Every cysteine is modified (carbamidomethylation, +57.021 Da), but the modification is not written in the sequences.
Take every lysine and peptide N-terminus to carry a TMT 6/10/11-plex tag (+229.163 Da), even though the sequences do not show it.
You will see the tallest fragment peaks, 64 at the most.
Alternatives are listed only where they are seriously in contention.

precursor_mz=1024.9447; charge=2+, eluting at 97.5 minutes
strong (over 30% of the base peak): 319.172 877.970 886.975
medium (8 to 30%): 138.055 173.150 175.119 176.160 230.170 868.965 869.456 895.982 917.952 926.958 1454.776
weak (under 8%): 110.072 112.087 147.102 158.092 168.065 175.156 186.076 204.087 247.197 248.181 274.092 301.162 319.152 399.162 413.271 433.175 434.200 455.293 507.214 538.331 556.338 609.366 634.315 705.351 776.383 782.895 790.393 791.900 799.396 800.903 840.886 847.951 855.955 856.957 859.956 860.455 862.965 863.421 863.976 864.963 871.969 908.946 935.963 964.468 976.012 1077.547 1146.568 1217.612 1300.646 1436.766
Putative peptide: S[+79.9663]RT[+79.9663]AS[+79.9663]LTSAASIDGSR, probability 0.98
Modified residues: phosphorylation on S1, phosphorylation on T3 and phosphorylation on S5; Theoretical neutral mass: 2047.8581 Da; Precursor error: +8.2 ppm; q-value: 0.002; Source protein: Protein NDRG2 (Ndrg2, Q9QYG0); Position in protein: 328-343; Protein's organism: Mus musculus; Measured neutral mass: 2047.875 Da; Order not fixed by the main ion series: S1-S5, S11-I12, G14-S15
Matched peaks: {"112.087": "immonium R-NH3", "158.092": "y1-NH3", "175.119": "y1", "230.170": "intact tag", "301.162": "y3-H2O", "319.172": "y3", "434.200": "y4", "455.293": "b2-H3PO4", "634.315": "y6", "705.351": "y7", "776.383": "y8", "863.421": "y9", "964.468": "y10", "1077.547": "y11", "1146.568": "y12-H3PO4", "1217.612": "y13-H3PO4"}

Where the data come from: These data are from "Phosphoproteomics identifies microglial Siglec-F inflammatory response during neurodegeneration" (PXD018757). Organism of origin: Mus musculus. Conditions of this sample: method: TMT labelled, phosphopeptide enrichment, LC-MS/MS. Proteins were digested with trypsin. Fragmentation used: HCD.